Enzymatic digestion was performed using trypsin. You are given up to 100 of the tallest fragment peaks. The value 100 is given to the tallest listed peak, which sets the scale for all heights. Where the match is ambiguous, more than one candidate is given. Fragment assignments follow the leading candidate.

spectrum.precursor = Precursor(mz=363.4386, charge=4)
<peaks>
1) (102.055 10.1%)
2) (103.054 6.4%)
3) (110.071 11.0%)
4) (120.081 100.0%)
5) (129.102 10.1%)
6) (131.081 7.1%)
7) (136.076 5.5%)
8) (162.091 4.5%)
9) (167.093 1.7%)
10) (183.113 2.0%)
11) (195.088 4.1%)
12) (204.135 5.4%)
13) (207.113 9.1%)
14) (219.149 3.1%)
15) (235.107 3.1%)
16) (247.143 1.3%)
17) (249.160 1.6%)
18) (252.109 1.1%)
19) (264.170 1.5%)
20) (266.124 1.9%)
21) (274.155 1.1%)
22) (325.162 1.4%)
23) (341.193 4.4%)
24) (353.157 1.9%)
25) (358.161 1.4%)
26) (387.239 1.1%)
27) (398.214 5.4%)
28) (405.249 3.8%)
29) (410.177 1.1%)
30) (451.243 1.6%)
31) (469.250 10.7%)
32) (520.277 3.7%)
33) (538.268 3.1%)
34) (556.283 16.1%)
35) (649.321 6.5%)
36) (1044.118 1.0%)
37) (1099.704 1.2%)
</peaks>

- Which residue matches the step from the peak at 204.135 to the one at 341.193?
  Gap: 137.058 | Match: histidine (H) | Residue mass: 137.059

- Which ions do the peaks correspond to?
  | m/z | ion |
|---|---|
| 204.135 | y2 |
| 341.193 | y3 |
| 398.214 | y4 |
| 469.250 | y5 |
| 556.283 | y6 |
| 405.249 | b3 |
| 520.277 | b4 |
| 649.321 | b5 |
| 325.162 | b5^2+ |
| 129.102 | y1-18 |
| 538.268 | y6-18 |
| 274.155 | b2-18 |
| 387.239 | b3-18 |
| 264.170 | a2 |
| 167.093 | int GH-28 |
| 195.088 | int GH |
| 207.113 | int FS-28 |
| 219.149 | int VF-28 |
| 235.107 | int FS |
| 247.143 | int VF |
| 252.109 | int GHG |
| 266.124 | int AGH |
| 353.157 | int SAGH |
| 358.161 | int IDE |
| 102.055 | imm(E) |
| 110.071 | imm(H) |
| 120.081 | imm(F) |
| 136.076 | imm(Y) |

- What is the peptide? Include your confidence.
  * KYIDEVFSAGHGK - 0.99

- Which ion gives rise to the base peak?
  m/z 120.081 corresponds to imm(F), i.e. the immonium ion of phenylalanine.

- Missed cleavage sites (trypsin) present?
  missed=1; after K1.

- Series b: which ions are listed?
  b3, b4 and b5.